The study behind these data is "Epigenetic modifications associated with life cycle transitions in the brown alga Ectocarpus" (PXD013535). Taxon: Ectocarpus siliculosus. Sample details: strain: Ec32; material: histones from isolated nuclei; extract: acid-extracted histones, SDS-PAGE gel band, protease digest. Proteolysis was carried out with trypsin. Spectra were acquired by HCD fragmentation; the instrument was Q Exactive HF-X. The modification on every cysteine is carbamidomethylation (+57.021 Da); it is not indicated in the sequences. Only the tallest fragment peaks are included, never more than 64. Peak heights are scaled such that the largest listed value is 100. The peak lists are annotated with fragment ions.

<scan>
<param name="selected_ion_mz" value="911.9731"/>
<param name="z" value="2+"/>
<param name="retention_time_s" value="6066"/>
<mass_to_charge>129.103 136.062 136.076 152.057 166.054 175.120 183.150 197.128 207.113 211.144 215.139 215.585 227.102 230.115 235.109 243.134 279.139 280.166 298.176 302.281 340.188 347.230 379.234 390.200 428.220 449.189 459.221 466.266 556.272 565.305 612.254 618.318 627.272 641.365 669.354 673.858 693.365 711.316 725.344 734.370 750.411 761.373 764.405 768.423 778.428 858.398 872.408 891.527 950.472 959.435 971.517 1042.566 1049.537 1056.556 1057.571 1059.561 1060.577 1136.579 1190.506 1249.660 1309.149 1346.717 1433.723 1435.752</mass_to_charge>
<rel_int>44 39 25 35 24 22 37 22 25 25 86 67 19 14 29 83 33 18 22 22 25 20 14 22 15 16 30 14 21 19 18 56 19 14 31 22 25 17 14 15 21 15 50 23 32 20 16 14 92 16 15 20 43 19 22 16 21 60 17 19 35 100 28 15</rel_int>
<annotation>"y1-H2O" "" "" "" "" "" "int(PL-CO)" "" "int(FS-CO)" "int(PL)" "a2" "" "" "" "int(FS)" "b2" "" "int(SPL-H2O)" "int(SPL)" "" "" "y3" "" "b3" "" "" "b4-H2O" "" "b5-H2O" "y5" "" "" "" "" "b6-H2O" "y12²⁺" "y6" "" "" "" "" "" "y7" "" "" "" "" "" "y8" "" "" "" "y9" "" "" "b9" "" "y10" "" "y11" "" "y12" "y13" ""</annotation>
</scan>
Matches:
#1 ELFSPLSVWAQSMSIK [firm]
Formula: C84H131N19O24S
Calculated mass: 1821.9335 Da
Precursor error: -1.0 ppm
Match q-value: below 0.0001
Protein match: Uncharacterized protein (Esi_0037_0130, D8LLR8)
Observed mass: 1821.932 Da
Order taken from the database: E1-L2, S12-M13, S14-K16